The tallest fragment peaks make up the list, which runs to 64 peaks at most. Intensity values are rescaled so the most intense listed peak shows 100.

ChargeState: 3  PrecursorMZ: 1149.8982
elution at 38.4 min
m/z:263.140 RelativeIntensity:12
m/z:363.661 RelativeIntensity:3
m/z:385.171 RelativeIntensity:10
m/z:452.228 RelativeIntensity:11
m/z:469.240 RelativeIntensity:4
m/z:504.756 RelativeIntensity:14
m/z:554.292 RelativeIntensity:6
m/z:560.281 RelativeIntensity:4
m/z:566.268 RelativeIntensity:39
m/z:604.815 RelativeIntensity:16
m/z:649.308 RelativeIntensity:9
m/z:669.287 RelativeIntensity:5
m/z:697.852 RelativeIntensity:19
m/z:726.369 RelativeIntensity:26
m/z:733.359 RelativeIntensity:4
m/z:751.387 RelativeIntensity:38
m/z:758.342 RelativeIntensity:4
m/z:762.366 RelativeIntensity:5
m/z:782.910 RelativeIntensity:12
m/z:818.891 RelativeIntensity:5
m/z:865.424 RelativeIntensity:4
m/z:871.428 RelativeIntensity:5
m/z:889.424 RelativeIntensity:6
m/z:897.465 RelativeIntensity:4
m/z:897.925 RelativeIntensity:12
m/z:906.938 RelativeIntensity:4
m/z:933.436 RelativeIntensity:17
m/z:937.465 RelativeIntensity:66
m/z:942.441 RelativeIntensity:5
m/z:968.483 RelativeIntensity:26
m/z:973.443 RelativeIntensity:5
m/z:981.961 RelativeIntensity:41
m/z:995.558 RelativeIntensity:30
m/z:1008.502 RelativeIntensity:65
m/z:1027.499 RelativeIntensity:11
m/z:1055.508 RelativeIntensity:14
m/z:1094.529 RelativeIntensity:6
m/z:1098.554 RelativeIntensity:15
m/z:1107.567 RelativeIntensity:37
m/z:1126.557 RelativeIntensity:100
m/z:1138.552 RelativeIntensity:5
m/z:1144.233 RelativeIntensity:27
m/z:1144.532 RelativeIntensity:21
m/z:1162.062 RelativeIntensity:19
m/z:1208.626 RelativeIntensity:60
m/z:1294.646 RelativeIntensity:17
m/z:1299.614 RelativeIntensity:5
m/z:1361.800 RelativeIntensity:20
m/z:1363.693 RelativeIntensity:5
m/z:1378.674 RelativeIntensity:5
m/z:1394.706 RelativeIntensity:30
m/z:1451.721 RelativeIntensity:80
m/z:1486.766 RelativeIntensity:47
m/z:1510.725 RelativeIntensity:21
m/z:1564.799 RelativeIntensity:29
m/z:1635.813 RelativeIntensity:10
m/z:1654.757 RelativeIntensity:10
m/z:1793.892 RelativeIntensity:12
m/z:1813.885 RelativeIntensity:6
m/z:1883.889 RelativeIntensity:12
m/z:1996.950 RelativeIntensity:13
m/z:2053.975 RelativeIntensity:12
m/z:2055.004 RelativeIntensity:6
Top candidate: YVLTGRYDSAPATDGSGTALGWTVAWK(+57.02)NNYR (prob. 90%)
Modifications: carbamidomethylation on K27
Share of listed intensity explained: 79%
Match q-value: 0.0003
Precursor neutral mass: 3446.673 Da
Residues whose order the peaks leave open: Y1-V2, L3-D8, P11-A12, T13-D14, G15-S16, G17-T18, N29-R31
Fragment ions:
b(2)	263.140
int PATD	385.171
y(3)	452.228
y(6)²⁺	469.240
y(7)²⁺	504.756
y(8)²⁺	554.292
y(4)	566.268
y(9)²⁺	604.815
y(10)²⁺	697.852
y(11)²⁺	726.369
y(5)	751.387
y(12)²⁺	782.910
b(16)-H2O²⁺	818.891
y(15)²⁺	897.465
b(18)-H2O²⁺	897.925
b(18)²⁺	906.938
b(19)-H2O²⁺	933.436
y(6)	937.465
b(19)²⁺	942.441
b(8)	968.483
y(7)	1008.502
b(21)²⁺	1027.499
b(9)	1055.508
a(10)	1098.554
y(8)	1107.567
b(10)	1126.557
parent-NH3³⁺	1144.233
b(23)-H2O²⁺	1162.062
y(9)	1208.626
b(12)	1294.646
b(13)-NH3	1378.674
y(10)	1394.706
y(11)	1451.721
b(14)	1510.725
y(12)	1564.799
y(13)	1635.813
b(16)	1654.757
y(15)	1793.892
b(19)	1883.889
b(20)	1996.950
b(21)	2053.975

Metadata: The biological material was derived from Homo sapiens. Sample details: strain: HepG2; material: cells; genotype: overexpression of Flag/SBP-tagged PHF2; extract: streptavidin affinity pull-down; treatment: bait: Flag/SBP-PHF2. The peptides come from proteins digested with trypsin. The fragmentation method was HCD, and the measurements were made on Q Exactive.